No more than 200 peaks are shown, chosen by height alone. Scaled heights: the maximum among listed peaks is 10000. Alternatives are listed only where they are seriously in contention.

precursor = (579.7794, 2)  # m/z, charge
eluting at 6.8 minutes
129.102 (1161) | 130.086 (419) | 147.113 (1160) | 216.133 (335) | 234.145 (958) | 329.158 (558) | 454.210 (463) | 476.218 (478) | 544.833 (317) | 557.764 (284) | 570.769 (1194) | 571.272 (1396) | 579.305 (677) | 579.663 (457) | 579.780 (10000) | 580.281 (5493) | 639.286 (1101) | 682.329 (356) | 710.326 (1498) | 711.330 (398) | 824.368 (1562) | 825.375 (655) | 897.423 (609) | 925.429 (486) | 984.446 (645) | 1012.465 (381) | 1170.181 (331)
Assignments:
147.113  y1 +K
234.145  y2 +S
329.158  b3 +RGD
476.218  b4 +F
639.286  b5 +Y
710.326  b6 +A
824.368  b7 +N
925.429  b8 +T
1012.465  b9 +S
129.102  y1-H2O
130.086  y1-NH3
216.133  y2-H2O
984.446  y9-H2O
454.210  b8-H2O^2
682.329  a6
897.423  a8
570.769  p-H2O^2
571.272  p-NH3^2
579.780  p^2
580.281  p^2 isotope
711.330  b6 isotope
825.375  b7 isotope
Candidate sequences: {"RGDFYANTSK": 0.99}
Modifications: none
Molecular formula: C50H75N15O17
Theoretical neutral mass: 1157.5465 Da
Mass error: -2.0 ppm
Intensity explained: 94%
Backbone bonds with an ion: 7 of 9
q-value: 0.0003
From protein: XRE family transcriptional regulator (CPZ25_005370, A0A4P9C5X8)
Residues: 172-181
Organism: Eubacterium maltosivorans

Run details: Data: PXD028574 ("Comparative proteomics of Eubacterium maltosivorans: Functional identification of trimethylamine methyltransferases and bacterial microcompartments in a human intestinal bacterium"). Taxonomy: Eubacterium maltosivorans. Conditions of this sample: material: cells; medium: basal medium with 2.5 g/L peptone and 2.5 g/L yeast extract; treatment: carnitine; dose: 20 mM; time: late exponential phase. The enzyme used for digestion was trypsin. Fragmentation was carried out by HCD, with Orbitrap Exploris 480 as the instrument.